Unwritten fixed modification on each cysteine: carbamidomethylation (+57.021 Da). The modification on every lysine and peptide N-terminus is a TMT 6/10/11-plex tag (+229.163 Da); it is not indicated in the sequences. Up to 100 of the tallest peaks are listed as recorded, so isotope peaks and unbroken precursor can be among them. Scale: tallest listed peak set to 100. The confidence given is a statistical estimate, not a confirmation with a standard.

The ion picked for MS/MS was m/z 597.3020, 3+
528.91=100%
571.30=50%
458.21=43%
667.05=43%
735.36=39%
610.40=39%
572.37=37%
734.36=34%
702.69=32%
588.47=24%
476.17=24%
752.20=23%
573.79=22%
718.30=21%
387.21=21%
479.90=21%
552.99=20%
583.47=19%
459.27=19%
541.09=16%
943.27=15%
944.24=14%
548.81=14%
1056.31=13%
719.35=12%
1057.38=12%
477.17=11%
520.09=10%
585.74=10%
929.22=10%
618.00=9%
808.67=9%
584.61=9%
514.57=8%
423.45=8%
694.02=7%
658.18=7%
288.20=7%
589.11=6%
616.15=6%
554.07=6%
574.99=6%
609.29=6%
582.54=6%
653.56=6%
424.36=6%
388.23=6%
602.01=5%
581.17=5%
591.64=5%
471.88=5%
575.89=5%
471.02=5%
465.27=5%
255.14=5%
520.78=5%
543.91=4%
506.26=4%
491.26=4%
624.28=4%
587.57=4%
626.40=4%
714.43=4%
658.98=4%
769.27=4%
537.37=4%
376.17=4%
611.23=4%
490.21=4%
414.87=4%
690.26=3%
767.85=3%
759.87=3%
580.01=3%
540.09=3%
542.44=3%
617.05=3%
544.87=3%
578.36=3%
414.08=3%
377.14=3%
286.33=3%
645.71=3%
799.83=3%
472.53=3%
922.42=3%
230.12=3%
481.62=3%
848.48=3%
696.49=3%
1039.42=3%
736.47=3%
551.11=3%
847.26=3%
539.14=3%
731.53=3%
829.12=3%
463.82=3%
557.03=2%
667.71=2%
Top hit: TS(ph)SEDNLYLAVLR (low); alternatively TSS(ph)EDNLYLAVLR (very low); alternatively T(ph)SSEDNLYLAVLR (very low)
Positional isomers that this scan does not fully resolve.
Ions assigned for the first candidate: 288.20 is y2 | 387.21 is y3 | 388.23 is y3 isotope | 458.21 is y4 | 479.90 is b7-H3PO4++ | 528.91 is b7++ | 571.30 is y5 | 610.40 is b8++ | 616.15 is b4-H3PO4 | 617.05 is b4-H3PO4 isotope | 618.00 is b9-H3PO4++ | 667.05 is b9++ | 702.69 is b10++ or b11-H3PO4++ | 734.36 is y6 | 752.20 is b11++ | 808.67 is b12++ | 943.27 is b6 | 1056.31 is b7

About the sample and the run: The analysed material came from Homo sapiens. Sample conditions: material: liver biopsy; clinical group: chronic hepatitis C virus infection; treatment: before and after direct-acting antiviral therapy mixed in TMT plex. The data come from Orbitrap Fusion. Expect fragment mass errors of up to 0.5 m/z.